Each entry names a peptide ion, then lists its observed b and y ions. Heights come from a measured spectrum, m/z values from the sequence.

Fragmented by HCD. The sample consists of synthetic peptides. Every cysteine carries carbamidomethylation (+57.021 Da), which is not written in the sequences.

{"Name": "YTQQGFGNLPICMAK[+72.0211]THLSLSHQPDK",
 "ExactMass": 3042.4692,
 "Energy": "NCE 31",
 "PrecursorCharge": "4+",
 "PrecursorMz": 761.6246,
 "moz": [147.113,180.100,244.129,262.140,265.118,342.186,359.193,393.177,456.233,487.251,488.260,521.235,578.257,581.304,624.310,631.828,711.342,725.325,731.886,754.717,767.405,782.347,807.396,824.426,832.925,884.440,896.390,911.458,941.945,966.462,1009.474,1024.542,1106.526,1161.601,1167.074,1219.611,1262.128,1262.649,1279.120,1343.149,1449.189,1462.765,1533.802,1581.719,1664.842],
 "RelativeIntensity": [21.1,0.8,6.4,11.7,8.1,13.7,94.0,3.4,3.0,16.5,3.1,15.7,9.2,12.6,13.3,7.8,25.3,22.5,13.0,3.5,25.9,9.9,1.4,14.5,17.4,0.7,56.1,23.5,100.0,2.1,48.4,13.0,6.7,16.2,2.1,1.9,1.3,9.8,0.4,1.5,0.9,3.7,4.8,0.7,2.5],
 "assignment": ["y1","y3++","y4++","y2","b2","y9+++","y3","b3","y8++","y4","y12+++","b4","b5","y10++","y5","y11++","y6","b6","y12++","y19+++","y13++","b7","b21+++","y7","y14++","y23+++","b8","y8","b16++","b25+++","b9","y9","b10","y10","b20++","b11","y22++","y11","b22++","b23++","b25++","y12","y13","b14","y14"]}

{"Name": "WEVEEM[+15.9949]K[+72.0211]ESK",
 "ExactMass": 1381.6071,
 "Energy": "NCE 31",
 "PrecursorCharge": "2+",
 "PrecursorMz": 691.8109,
 "moz": [147.113,234.145,316.129,355.673,363.187,415.198,534.250,544.240,563.304,710.339,820.318,839.382,968.424,1067.493,1149.477,1196.535,1236.509],
 "RelativeIntensity": [15.4,17.8,100.0,0.9,11.7,10.4,6.0,4.1,12.2,13.9,0.2,29.8,38.8,73.2,0.3,20.4,0.7],
 "assignment": ["y1","y2","b2","y5++","y3","b3","y8++","b4","y4","y5","b6","y6","y7","y8","b8","y9","b9"]}

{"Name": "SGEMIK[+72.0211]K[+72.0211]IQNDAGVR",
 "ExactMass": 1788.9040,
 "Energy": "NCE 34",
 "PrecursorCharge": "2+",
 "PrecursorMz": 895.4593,
 "moz": [145.061,175.119,274.103,274.187,331.209,402.246,405.144,517.273,518.228,631.316,636.849,718.344,759.374,872.458,918.460,1031.544,1072.575,1159.603,1272.691,1385.775,1516.815],
 "RelativeIntensity": [8.8,17.7,67.1,2.2,10.5,44.7,38.1,10.5,14.5,27.0,4.2,10.0,60.7,85.1,7.6,2.2,97.3,1.2,100.0,25.5,5.5],
 "assignment": ["b2","y1","b3","y2","y3","y4","b4","y5","b5","y6","y10++","b6","y7","y8","b7","b8","y9","b9","y10","y11","y12"]}

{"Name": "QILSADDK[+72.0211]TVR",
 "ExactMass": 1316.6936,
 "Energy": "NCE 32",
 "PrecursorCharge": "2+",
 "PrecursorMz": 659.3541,
 "moz": [175.119,242.150,274.187,355.234,375.235,403.206,438.725,442.266,482.241,513.303,522.764,572.298,575.351,628.330,690.378,743.357,805.405,876.442,963.474,1076.558,1189.642],
 "RelativeIntensity": [39.4,48.6,5.1,10.1,9.4,3.7,7.9,3.5,0.9,0.8,1.8,1.0,23.7,3.0,28.3,1.3,52.7,56.5,97.2,100.0,4.0],
 "assignment": ["y1","b2","y2","b3","y3","y6++","y7++","b4","y8++","b5","b9++","b10++","y4","b6","y5","b7","y6","y7","y8","y9","y10"]}

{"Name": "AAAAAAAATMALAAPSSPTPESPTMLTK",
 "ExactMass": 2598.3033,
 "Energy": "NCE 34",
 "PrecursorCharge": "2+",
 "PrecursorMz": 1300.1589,
 "moz": [143.081,147.113,214.119,356.193,427.230,498.267],
 "RelativeIntensity": [43.0,49.9,47.3,85.1,100.0,60.2],
 "assignment": ["b2","y1","b3","b5","b6","b7"]}

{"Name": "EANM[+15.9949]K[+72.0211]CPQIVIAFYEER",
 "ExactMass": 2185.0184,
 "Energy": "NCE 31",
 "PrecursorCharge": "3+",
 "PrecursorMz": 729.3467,
 "moz": [175.119,201.087,217.106,304.162,331.644,411.660,433.204,464.232,596.267,634.338,662.281,682.864,743.336,814.373,927.457,1026.526,1139.609,1364.721],
 "RelativeIntensity": [58.7,6.6,2.8,18.0,9.3,2.8,22.7,4.5,30.3,39.7,9.6,3.0,65.1,84.4,100.0,55.2,23.4,1.9],
 "assignment": ["y1","b2","y3++","y2","b5++","b6++","y3","y7++","y4","y10++","b5","y11++","y5","y6","y7","y8","y9","y11"]}

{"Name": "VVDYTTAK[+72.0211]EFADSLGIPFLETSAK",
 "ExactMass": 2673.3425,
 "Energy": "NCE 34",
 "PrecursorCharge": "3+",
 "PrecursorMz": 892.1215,
 "moz": [147.113,199.144,218.150,305.182,314.171,406.230,446.742,477.234,535.272,578.282,648.356,649.319,795.425,806.891,835.401,892.477,950.483,1005.562,1062.583,1079.526,1377.726],
 "RelativeIntensity": [5.4,8.5,5.6,8.8,10.6,22.6,12.1,5.4,11.8,3.8,12.8,3.8,8.1,12.1,3.7,100.0,4.0,7.4,34.0,8.9,4.8],
 "assignment": ["y1","b2","y2","y3","b3","y4","y8++","b4","y5","b5","y6","b11++","y7","b14++","b15++","y8","b8","y9","y10","b9","y13"]}

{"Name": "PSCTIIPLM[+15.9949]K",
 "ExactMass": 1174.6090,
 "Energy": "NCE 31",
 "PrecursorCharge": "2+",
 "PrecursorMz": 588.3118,
 "moz": [147.113,185.092,294.148,407.232,504.285,617.369,730.453,831.501,991.531,1029.511,1078.563],
 "RelativeIntensity": [28.5,34.9,41.3,7.2,100.0,33.6,14.9,16.6,2.8,1.1,0.8],
 "assignment": ["y1","b2","y2","y3","y4","y5","y6","y7","y8","b9","y9"]}

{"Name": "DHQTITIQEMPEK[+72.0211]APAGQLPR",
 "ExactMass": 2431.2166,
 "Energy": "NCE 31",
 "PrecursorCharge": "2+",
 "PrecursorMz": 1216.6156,
 "moz": [175.119,253.093,272.172,381.152,385.256,482.199,513.314,570.336,595.283,641.373,696.331,738.426,809.415,809.463,937.474,1009.579,1066.516,1197.557,1235.674,1837.948],
 "RelativeIntensity": [10.2,67.5,42.6,100.0,17.8,80.0,5.2,13.4,73.6,5.3,45.6,63.9,30.9,8.4,21.4,2.5,11.1,15.4,10.4,0.8],
 "assignment": ["y1","b2","y2","b3","y3","b4","y4","y5","b5","y6","b6","y7","b7","y8","b8","y9","b9","b10","y11","y16"]}

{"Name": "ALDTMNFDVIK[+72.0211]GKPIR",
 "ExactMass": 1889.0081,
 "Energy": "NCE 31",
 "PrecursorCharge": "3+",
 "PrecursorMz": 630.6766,
 "moz": [175.119,185.128,288.203,300.155,385.256,385.748,491.824,513.351,549.338,570.372,622.872,646.286,679.893,689.340,745.413,753.387,770.488,793.355,795.937,853.451,883.572,982.641,1007.450,1097.668,1244.736,1358.779,1489.820,1505.767],
 "RelativeIntensity": [100.0,57.2,2.7,32.9,50.5,5.8,11.2,3.4,4.1,59.7,28.0,3.8,42.2,2.5,15.2,5.4,19.5,4.0,14.4,27.8,19.9,9.9,0.8,16.6,1.9,5.7,0.8,2.2],
 "assignment": ["y1","b2","y2","b3","y3","y6++","y8++","y4","y9++","y5","y10++","b6","y11++","b12++","y12++","b13++","y6","b7","y13++","y14++","y7","y8","b9","y9","y10","y11","y12","b13"]}